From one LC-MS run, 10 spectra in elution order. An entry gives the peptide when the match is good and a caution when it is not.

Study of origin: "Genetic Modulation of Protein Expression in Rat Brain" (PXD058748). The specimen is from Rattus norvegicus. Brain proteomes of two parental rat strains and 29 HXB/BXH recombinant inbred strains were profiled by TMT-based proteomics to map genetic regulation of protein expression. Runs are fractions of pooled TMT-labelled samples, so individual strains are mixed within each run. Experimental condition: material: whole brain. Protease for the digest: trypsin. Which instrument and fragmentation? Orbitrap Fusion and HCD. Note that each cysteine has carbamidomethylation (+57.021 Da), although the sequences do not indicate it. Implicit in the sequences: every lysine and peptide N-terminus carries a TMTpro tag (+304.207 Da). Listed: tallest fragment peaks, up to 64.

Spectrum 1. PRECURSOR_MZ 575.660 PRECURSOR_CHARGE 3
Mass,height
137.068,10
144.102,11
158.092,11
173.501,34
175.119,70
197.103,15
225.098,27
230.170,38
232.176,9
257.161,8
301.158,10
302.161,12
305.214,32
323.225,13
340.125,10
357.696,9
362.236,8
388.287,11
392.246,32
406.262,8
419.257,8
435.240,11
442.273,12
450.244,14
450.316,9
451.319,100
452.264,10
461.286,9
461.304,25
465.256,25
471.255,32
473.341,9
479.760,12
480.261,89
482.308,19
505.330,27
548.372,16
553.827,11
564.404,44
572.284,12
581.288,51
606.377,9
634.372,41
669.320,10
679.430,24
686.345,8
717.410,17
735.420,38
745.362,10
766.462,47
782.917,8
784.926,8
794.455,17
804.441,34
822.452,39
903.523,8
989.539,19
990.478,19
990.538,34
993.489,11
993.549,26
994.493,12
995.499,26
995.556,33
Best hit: SLETSHSDIK - 99%
Calculated monoisotopic mass: 1723.9602 Da
Explained intensity: 53%
Bond coverage: 9 of 9
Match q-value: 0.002
Assigned peaks:
internal SH-28	197.103
internal SH	225.098
cleaved tag	305.214
internal HSD	340.125
b1	392.246
y1	451.319
y5^2	452.264
b6-18^2	471.255
b6^2	480.261
b2	505.330
y2	564.404
b8-18^2	572.284
b8^2	581.288
a3	606.377
b3	634.372
y3	679.430
b4-18	717.410
b4	735.420
y4	766.462
a5	794.455
b5-18	804.441
b5	822.452
y5	903.523

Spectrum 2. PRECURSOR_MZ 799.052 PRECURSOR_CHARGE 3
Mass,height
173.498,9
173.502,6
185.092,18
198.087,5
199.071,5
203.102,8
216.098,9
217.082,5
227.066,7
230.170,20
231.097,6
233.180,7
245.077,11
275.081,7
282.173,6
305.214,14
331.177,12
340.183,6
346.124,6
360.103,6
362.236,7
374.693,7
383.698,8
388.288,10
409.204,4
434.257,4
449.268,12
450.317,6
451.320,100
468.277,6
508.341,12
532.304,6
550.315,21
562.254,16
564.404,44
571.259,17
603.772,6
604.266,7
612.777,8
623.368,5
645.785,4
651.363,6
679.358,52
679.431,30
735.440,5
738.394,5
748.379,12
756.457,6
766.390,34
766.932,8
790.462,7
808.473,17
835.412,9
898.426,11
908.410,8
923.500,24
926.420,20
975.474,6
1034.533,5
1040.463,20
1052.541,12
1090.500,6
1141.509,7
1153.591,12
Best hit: GSTESCNTTTEDEDLK - 99%
Calculated monoisotopic mass: 2394.1354 Da
Explained intensity: 72%
Bond coverage: 15 of 15
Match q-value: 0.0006
Assigned peaks:
internal TT-18	185.092
internal NT-18	198.087
internal ES-18	199.071
internal TT	203.102
internal NT	216.098
internal ES	217.082
internal ED-18	227.066
internal TE	231.097
internal ED	245.077
internal CN	275.081
cleaved tag	305.214
internal TED	346.124
internal DED	360.103
b1	362.236
b2	449.268
y1	451.320
b3-18	532.304
b3	550.315
y2	564.404
a4	651.363
b4	679.358
y3	679.431
a5	738.394
b5-18	748.379
b5	766.390
y4-18	790.462
y4	808.473
a6	898.426
b6-18	908.410
y5	923.500
b6	926.420
y6-18	1034.533
b7	1040.463
y6	1052.541
b8	1141.509
y7	1153.591

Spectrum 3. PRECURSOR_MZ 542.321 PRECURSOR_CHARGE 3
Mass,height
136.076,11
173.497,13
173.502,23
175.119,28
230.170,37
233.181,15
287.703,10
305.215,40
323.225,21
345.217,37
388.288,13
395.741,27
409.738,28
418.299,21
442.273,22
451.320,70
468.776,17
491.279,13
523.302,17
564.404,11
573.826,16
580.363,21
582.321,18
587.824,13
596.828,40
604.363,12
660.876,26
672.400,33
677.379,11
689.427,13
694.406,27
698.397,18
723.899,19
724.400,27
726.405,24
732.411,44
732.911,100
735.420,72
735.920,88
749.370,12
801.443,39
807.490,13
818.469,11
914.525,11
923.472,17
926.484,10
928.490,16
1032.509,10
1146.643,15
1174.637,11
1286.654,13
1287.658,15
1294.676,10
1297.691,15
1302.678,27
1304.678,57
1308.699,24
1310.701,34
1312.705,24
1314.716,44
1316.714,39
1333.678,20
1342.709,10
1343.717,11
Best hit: LRDEINEK - 99%
Calculated monoisotopic mass: 1623.9441 Da
Explained intensity: 28%
Bond coverage: 7 of 7
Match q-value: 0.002
Assigned peaks:
b2^2	287.703
cleaved tag	305.215
b3^2	345.217
b4^2	409.738
b1	418.299
y1	451.320
b6^2	523.302
y2	580.363
b7^2	587.824
b3-17	672.400
y3-17	677.379
b3	689.427
y3	694.406
b4-17	801.443
y4	807.490
b4	818.469
b5-17	914.525
a7	1146.643
b7	1174.637

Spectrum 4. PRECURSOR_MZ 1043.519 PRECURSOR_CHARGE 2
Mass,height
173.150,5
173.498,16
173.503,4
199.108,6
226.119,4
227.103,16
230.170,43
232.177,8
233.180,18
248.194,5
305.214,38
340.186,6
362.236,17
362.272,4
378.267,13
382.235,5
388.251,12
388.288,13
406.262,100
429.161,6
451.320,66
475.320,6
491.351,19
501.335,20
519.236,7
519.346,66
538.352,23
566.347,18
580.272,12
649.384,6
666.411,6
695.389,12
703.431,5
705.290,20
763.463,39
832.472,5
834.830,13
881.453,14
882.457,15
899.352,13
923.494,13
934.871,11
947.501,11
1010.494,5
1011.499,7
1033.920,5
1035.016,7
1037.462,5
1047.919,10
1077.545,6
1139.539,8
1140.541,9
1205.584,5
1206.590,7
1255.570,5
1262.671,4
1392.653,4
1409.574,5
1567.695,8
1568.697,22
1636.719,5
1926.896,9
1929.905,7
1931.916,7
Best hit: TLPSEDEEGEEDK - 99%
Calculated monoisotopic mass: 2085.0247 Da
Explained intensity: 50%
Bond coverage: 10 of 12
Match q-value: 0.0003
Assigned peaks:
cleaved tag	305.214
a1	378.267
b1	406.262
internal PSED	429.161
y1	451.320
a2	491.351
b2-18	501.335
b2	519.346
y2	566.347
y3	695.389
b4	703.431
b5	832.472
y5	881.453
y5+i	882.457
b6	947.501
y6	1010.494
p-17^2	1035.016
y7	1139.539
y7+i	1140.541
b8	1205.584
b8+i	1206.590
y11	1567.695
Looks chimeric with: CDGERDCPDGSDEAPEICPQSK (3+, m/z 1044.14): y2 538.352, b2 580.272, y3 666.411, y4 763.463, y5 923.494, b6 1037.462, y8 1262.671, b9 1409.574

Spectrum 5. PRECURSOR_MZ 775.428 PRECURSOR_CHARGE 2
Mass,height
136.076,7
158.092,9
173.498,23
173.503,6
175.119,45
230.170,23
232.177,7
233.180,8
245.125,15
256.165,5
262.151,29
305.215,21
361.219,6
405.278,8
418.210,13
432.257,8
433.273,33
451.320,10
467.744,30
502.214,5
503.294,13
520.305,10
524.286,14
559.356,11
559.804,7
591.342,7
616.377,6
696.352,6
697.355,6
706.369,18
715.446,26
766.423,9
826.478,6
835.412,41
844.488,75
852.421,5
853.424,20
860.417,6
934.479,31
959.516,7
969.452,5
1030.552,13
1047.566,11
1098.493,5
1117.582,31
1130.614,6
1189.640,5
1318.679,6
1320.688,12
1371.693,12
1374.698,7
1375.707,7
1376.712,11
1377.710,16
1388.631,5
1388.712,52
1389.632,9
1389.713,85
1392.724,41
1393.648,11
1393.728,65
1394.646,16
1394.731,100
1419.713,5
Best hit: QSADEVLAAVSR - 99%
Calculated monoisotopic mass: 1548.8432 Da
Explained intensity: 42%
Bond coverage: 11 of 11
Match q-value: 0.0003
Assigned peaks:
y1-17	158.092
y1	175.119
y2-17	245.125
internal LAA	256.165
y2	262.151
cleaved tag	305.215
y3	361.219
a1	405.278
y4	432.257
b1	433.273
y5	503.294
b2	520.305
b3	591.342
y6	616.377
b4	706.369
y7	715.446
p-18^2	766.423
y8-18	826.478
b5	835.412
y8	844.488
b6	934.479
y9	959.516
y10	1030.552
b7	1047.566
y11	1117.582
b9	1189.640

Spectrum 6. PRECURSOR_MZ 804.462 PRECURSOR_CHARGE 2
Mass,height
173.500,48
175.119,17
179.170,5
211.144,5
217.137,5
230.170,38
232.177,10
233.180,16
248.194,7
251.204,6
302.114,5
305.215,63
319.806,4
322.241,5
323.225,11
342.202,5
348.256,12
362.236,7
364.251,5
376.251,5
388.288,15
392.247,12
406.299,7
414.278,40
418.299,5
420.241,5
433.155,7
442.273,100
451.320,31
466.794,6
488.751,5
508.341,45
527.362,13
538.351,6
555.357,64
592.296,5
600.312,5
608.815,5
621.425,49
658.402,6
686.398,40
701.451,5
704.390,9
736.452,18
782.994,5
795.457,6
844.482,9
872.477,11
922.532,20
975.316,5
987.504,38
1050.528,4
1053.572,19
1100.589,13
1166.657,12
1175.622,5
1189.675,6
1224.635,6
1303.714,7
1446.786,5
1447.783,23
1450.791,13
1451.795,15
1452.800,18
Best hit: HLMWDLGK - 99%
Calculated monoisotopic mass: 1606.9151 Da
Explained intensity: 60%
Bond coverage: 7 of 7
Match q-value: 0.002
Assigned peaks:
internal WD	302.114
cleaved tag	305.215
a1	414.278
internal MWD	433.155
b1	442.273
y1	451.320
y2	508.341
a2	527.362
b2	555.357
y3	621.425
a3	658.402
b3	686.398
y4	736.452
p-18^2	795.457
a4	844.482
b4	872.477
y5	922.532
b5	987.504
y6	1053.572
b6	1100.589
y7	1166.657

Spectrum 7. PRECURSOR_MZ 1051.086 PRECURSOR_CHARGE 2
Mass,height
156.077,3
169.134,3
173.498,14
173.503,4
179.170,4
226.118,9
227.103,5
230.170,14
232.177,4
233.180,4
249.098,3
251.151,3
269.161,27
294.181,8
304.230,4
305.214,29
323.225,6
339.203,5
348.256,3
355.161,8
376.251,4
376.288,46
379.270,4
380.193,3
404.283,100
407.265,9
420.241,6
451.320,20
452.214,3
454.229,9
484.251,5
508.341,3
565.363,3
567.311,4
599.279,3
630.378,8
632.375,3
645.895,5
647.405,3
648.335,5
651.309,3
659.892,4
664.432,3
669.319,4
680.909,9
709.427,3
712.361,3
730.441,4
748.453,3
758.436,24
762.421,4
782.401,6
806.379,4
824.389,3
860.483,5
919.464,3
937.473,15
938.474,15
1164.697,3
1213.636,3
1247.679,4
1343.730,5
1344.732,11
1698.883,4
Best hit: VPEQPPVLPQLDSQHL - 90%
Calculated monoisotopic mass: 2100.1540 Da
Explained intensity: 66%
Bond coverage: 8 of 15
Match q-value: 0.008
Assigned peaks:
internal QP	226.118
internal PE	227.103
y2-18	251.151
y2	269.161
internal PPV	294.181
cleaved tag	305.214
internal LPQ	339.203
internal PEQ	355.161
a1	376.288
y3-17	380.193
b1	404.283
internal PPVL	407.265
internal PEQP	452.214
internal PQLD	454.229
y4	484.251
y5	599.279
b3	630.378
internal PPVLPQ	632.375
internal PEQPPV	648.335
internal PQLDSQ	669.319
y6	712.361
a4	730.441
b4	758.436
y8-18	919.464
y8	937.473
y8+i	938.474
b8	1164.697
y12	1343.730

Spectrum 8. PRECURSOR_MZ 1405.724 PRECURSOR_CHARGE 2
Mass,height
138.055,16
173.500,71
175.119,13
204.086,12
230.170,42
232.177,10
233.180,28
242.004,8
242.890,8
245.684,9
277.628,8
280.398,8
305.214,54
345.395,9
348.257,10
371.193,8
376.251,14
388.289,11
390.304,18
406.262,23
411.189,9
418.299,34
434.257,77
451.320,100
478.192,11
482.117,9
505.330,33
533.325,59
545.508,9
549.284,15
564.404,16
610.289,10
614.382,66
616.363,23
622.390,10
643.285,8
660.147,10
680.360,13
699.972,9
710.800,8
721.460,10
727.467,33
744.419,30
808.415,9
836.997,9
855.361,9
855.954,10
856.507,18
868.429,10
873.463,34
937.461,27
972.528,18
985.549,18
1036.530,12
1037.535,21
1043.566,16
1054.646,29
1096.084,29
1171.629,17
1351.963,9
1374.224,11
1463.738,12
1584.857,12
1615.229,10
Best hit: EVM(ox)QEVAQLSQFDEELYK - 99%
Calculated monoisotopic mass: 2809.4341 Da
Explained intensity: 52%
Bond coverage: 11 of 17
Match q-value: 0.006
Assigned peaks:
cleaved tag	305.214
a1	406.262
b1	434.257
y1	451.320
internal SQFD	478.192
a2	505.330
b2	533.325
y2	614.382
b3-64	616.363
b3	680.360
y3	727.467
b4-64	744.419
b4	808.415
y4	856.507
b5-64	873.463
b5	937.461
b6-64	972.528
y5	985.549
b6	1036.530
b7-64	1043.566
b8-64	1171.629

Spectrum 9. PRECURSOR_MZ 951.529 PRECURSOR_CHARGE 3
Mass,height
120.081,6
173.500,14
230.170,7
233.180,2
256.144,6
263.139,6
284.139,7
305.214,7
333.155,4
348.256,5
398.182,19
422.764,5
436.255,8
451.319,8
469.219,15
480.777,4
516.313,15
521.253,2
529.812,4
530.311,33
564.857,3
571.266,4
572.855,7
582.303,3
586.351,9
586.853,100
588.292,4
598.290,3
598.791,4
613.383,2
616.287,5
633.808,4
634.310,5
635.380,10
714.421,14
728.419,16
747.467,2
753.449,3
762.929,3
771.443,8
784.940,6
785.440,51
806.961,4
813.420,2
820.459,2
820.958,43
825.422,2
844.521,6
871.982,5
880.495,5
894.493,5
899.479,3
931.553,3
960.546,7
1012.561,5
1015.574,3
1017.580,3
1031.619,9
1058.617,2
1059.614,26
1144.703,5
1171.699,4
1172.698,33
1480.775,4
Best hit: GFGGAMTDATALNILALSPPAQK - 60%; or something else - 40%
Assigned peaks:
imm(F)	120.081
cleaved tag	305.214
y5^2	422.764
y1	451.319
y4	747.467
b6	825.422
y5	844.521
y6	931.553

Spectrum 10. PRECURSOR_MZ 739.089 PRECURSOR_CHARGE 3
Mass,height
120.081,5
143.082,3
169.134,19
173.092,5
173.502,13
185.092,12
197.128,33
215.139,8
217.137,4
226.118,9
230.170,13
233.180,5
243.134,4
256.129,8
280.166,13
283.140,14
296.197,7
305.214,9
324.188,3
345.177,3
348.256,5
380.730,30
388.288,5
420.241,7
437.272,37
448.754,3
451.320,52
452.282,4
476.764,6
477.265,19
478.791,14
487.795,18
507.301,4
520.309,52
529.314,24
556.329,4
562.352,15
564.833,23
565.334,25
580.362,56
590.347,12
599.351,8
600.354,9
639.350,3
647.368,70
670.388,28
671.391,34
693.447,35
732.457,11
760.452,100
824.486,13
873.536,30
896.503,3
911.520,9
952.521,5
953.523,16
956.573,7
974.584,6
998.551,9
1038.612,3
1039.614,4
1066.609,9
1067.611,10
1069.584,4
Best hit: DGLGILTTAASSMLEK - 99%
Calculated monoisotopic mass: 2214.2427 Da
Explained intensity: 50%
Bond coverage: 14 of 15
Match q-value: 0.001
Assigned peaks:
internal AA	143.082
internal TA	173.092
internal LT-18	197.128
internal LT	215.139
internal LE	243.134
cleaved tag	305.214
internal TTAA	345.177
b1	420.241
y1	451.320
b2	477.265
a3	562.352
y2	580.362
b3	590.347
b4	647.368
y3	693.447
a5	732.457
b5	760.452
y4	824.486
b6	873.536
y5	911.520
b7-18	956.573
b7	974.584
y6	998.551
y7	1069.584